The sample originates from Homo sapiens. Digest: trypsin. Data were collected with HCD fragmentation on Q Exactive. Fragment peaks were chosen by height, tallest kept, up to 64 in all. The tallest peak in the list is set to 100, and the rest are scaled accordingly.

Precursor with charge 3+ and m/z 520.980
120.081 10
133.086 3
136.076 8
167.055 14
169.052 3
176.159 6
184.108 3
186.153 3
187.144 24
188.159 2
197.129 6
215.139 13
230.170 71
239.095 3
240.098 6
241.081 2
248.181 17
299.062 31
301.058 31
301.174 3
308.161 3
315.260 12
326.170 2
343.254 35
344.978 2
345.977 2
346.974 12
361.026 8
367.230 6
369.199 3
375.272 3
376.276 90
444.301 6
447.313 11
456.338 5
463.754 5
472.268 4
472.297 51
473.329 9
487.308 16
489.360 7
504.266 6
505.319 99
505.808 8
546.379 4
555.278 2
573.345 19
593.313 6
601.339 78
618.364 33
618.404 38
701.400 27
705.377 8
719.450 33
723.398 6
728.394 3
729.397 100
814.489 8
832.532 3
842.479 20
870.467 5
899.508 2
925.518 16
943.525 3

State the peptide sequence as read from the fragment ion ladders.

For the precursor at m/z 520.980 in charge state 3+, the neutral mass is 1559.918 Da.

y series, read from the C-terminus, starting from water plus a proton (19.018):
y1 376.276: +357.258 = K(+229.16)
y2 505.319: +129.043 = E
y3 618.404: +113.085 = L/I
y4 719.450: +101.046 = T
y5 832.532: +113.082 = L/I
Gap between the last y ion and the whole peptide (MH+): 728.39 = a gap (residues unknown)

Series: b; read from: N-terminus; start: a proton (1.007):
b1 343.254: +342.247 = L/I with the terminal +229.16
b2 472.297: +129.043 = E
b3 601.339: +129.042 = E
b4 729.397: +128.058 = Q
b5 842.479: +113.082 = L/I
b6 943.525: +101.046 = T
Final b -> MH+ less water: 599.39 = a gap (residues unknown)

The matched peptide is (+229.16)-IEEQLTLEK(+229.16), calculated mass 1559.918 Da. The ladders do not distinguish L from I.

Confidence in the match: very strong
Assigned peaks: 376.28 -> y1, 505.32 -> y2, 618.40 -> y3, 719.45 -> y4, 832.53 -> y5, 343.25 -> b1, 472.30 -> b2, 601.34 -> b3, 729.40 -> b4, 842.48 -> b5, 943.53 -> b6, 487.31 -> y2-H2O, 925.52 -> b6-H2O, 315.26 -> a1, 444.30 -> a2, 573.35 -> a3, 701.40 -> a4, 814.49 -> a5, 187.14 -> int LT-CO, 197.13 -> int LT-H2O, 215.14 -> int LT, 230.17 -> intact tag